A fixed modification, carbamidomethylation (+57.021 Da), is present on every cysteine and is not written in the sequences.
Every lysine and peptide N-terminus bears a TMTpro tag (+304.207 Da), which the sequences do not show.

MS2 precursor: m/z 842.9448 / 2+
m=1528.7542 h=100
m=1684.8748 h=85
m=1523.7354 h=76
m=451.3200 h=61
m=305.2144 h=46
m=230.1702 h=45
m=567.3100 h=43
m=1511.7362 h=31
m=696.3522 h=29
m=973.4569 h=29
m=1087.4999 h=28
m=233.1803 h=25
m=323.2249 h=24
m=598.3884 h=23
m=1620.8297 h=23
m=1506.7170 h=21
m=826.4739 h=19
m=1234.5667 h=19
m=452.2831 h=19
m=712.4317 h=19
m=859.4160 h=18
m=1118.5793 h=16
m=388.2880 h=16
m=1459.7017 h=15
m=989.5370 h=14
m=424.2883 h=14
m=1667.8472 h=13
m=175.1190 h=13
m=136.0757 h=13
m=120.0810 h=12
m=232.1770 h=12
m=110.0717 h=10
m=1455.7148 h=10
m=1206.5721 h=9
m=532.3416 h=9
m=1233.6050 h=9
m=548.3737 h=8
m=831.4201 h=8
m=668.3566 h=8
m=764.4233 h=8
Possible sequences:
1) FDEYNNFK | almost certain
Theoretical neutral mass: 1683.8754 Da
Matched intensity: 54%
Bond coverage: 7 of 7
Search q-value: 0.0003
Species: Python bivittatus
Stretches of unproven order: none
Fragment ions: immonium F 120.0810; immonium Y 136.0757; tag ion 305.2144; a1 424.2883; y1 451.3200; b1 452.2831; b2 567.3100; y2 598.3884; a3 668.3566; b3 696.3522; y3 712.4317; y4 826.4739; a4 831.4201; b4 859.4160; b5 973.4569; y5 989.5370; b6 1087.4999; y6 1118.5793; a7 1206.5721; y7 1233.6050; b7 1234.5667; prec 1684.8748

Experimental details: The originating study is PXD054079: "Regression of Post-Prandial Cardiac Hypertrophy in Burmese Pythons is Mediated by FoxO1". Taxonomy: Python bivittatus. Conditions of this sample: material: heart ventricle tissue; mixed: pooled feeding timepoints (TMT multiplex). Enzyme used for proteolysis: trypsin. Instrument: Q Exactive HF-X. Fragments with a clear isotope pattern were recalculated as singly charged ions.